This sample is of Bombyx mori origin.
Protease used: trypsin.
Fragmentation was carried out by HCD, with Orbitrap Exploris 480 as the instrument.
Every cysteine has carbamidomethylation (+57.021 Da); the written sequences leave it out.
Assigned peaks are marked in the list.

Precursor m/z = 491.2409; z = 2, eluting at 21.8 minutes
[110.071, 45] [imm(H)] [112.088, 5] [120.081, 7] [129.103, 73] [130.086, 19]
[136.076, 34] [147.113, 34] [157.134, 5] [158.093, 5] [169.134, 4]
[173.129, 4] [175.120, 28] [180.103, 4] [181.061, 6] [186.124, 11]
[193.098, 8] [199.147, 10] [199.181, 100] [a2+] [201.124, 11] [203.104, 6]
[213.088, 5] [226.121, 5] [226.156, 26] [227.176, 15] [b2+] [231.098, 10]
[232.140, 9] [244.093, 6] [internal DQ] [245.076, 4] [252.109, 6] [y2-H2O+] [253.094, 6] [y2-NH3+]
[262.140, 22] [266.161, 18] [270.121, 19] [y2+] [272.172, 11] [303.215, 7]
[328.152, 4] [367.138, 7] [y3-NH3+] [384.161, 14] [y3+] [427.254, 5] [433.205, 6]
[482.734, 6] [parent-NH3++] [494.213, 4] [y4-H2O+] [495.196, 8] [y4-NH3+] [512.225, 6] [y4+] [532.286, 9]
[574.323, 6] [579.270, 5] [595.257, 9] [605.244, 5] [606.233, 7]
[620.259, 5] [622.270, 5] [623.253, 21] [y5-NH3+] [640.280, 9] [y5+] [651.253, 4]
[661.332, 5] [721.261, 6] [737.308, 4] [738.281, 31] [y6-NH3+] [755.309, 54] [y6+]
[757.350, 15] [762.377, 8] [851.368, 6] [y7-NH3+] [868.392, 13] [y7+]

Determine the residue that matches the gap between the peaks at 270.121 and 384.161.
The gap equals 114.040 and corresponds to asparagine (N), which has a residue mass of 114.043.

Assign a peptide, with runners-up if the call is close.
LIDQQNHN
Confidence: 99%